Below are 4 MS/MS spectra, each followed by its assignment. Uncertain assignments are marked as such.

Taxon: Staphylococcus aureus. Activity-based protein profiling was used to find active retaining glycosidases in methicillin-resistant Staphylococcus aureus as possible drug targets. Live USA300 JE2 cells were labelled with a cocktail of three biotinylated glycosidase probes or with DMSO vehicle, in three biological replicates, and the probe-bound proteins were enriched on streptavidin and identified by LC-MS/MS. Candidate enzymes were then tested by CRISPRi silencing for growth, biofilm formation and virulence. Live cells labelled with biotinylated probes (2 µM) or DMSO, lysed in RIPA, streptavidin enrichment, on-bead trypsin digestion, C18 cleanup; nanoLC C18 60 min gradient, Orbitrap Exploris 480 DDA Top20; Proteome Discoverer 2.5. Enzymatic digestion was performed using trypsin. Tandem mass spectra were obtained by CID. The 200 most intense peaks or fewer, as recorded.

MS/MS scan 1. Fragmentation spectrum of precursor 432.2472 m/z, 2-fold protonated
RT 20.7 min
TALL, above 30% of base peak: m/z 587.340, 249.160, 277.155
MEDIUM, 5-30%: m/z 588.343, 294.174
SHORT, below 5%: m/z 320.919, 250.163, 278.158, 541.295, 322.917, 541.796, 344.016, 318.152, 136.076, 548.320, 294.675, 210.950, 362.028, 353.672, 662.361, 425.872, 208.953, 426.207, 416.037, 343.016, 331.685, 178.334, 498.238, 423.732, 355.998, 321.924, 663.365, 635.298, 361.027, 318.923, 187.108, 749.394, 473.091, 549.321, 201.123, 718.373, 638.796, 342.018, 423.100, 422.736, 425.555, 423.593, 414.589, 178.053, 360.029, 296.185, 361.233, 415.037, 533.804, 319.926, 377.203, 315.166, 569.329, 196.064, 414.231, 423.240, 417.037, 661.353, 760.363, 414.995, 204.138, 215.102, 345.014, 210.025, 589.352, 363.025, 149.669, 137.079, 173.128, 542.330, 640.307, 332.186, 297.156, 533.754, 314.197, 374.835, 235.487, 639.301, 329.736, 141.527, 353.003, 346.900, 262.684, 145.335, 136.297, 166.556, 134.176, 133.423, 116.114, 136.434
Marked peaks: no assignments
Peptide candidates: no confident match

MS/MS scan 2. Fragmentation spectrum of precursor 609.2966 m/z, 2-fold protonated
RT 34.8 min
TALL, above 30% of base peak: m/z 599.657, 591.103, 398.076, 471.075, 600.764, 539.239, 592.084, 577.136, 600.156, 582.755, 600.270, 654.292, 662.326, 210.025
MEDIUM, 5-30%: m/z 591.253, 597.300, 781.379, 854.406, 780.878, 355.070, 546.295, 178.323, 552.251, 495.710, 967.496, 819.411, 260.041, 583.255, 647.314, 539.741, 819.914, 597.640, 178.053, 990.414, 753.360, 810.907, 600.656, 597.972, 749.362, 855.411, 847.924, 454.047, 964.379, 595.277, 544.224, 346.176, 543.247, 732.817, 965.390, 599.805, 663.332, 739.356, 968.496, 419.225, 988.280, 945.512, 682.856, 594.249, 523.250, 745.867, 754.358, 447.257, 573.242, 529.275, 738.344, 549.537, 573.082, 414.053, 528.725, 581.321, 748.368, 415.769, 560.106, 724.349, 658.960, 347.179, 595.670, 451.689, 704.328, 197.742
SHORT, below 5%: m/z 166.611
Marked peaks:
y4 523.250
y5 654.292
y6 753.360
y7 854.406
y8 967.496
b3-H2O 346.176
b5-H2O 546.295
y6 M+1 754.358
y7 M+1 855.411
y8 M+1 968.496
Peptide candidates:
#1 YSITVMFDNK, highly likely
Error: -1.0 ppm
Cleavages seen: 5 of 9

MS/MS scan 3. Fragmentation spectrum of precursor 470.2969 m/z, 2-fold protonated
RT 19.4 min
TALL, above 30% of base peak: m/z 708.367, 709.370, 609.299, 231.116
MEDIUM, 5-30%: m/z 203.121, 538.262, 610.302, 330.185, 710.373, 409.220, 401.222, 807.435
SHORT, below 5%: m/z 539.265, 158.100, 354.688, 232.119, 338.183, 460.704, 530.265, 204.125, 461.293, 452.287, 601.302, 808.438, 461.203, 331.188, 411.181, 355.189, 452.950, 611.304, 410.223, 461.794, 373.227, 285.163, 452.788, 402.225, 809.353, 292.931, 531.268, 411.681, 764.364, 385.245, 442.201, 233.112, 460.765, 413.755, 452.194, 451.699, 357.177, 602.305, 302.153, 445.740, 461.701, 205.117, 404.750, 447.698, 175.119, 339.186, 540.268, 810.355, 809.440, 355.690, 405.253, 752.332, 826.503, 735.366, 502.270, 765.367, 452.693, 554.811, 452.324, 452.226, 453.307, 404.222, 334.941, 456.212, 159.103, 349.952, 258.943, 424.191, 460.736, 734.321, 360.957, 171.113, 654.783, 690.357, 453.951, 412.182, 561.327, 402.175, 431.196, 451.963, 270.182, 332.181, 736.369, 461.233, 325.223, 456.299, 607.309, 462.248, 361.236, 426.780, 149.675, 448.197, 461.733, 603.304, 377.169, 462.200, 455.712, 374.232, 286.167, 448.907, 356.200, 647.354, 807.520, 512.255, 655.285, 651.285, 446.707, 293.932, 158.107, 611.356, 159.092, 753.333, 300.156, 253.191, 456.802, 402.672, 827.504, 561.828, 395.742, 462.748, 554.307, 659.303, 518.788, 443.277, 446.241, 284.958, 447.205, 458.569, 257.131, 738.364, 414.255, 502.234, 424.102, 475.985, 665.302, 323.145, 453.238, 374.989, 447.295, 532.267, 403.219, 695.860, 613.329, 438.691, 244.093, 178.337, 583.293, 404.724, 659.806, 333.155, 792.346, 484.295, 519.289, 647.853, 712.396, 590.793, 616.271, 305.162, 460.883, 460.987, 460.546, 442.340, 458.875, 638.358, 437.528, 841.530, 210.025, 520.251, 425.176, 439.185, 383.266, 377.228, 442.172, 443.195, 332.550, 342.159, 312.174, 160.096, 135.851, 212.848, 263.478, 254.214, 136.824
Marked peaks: no assignments
Peptide candidates: unidentified

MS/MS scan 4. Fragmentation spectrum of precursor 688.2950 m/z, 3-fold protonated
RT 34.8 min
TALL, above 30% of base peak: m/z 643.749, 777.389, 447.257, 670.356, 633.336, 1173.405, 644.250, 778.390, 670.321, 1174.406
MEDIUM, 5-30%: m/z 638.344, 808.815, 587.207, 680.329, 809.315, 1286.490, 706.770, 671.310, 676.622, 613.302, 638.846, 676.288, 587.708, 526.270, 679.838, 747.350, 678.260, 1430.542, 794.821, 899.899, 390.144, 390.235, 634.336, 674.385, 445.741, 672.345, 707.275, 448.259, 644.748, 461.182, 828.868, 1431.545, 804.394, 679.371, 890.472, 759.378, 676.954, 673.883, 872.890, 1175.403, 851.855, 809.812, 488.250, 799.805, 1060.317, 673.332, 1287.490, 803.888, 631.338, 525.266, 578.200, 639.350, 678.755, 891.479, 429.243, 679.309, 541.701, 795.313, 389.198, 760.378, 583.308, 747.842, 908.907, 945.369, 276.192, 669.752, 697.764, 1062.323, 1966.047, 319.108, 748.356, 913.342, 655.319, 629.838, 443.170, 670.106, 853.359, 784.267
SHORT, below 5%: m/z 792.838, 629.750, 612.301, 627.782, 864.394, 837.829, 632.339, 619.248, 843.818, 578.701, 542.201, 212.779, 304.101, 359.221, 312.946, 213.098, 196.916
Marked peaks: no assignments
Peptide candidates: no reliable match